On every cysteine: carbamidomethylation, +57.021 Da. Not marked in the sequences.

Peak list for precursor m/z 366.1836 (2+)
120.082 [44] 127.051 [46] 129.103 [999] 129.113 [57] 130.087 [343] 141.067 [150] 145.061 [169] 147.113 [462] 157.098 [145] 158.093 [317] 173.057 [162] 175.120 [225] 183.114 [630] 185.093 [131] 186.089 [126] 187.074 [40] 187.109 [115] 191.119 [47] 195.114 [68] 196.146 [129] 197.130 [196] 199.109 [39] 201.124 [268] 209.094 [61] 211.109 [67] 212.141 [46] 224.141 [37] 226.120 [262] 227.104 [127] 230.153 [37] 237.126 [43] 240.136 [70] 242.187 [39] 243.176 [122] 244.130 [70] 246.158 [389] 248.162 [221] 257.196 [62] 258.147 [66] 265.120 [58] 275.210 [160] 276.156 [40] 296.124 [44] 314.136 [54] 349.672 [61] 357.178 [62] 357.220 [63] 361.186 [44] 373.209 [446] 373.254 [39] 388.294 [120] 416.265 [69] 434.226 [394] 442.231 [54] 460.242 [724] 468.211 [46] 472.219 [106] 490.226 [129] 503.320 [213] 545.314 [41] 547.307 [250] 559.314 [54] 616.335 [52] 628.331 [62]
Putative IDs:
* DGVSPEK - 99%
PTMs: none
Formula: C30H50N8O13
Calculated monoisotopic mass: 730.3497 Da
Precursor mass error: +4.0 ppm
Bonds covered: 6 of 6
Fragment annotation: 147.113 y1+ | 276.156 y2+ | 373.209 y3+ | 460.242 y4+ | 559.314 y5+ | 616.335 y6+ | 173.057 b2+ | 129.103 y1-H2O+ | 130.087 y1-NH3+ | 258.147 y2-H2O+ | 442.231 y4-H2O+ | 145.061 a2+ | 244.130 a3+ | 357.178 p-H2O++ | 296.124 internal SPE-H2O | 314.136 internal SPE

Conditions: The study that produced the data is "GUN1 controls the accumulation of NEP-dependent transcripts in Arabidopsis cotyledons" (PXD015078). Organism: Arabidopsis thaliana. Sample details: strain: Col-0; genotype: wild type; material: seedlings (cotyledons); treatment: none (no lincomycin); time: 6 days after sowing; extract: soluble protein fraction. The proteins had been digested by trypsin. Measured on Q Exactive.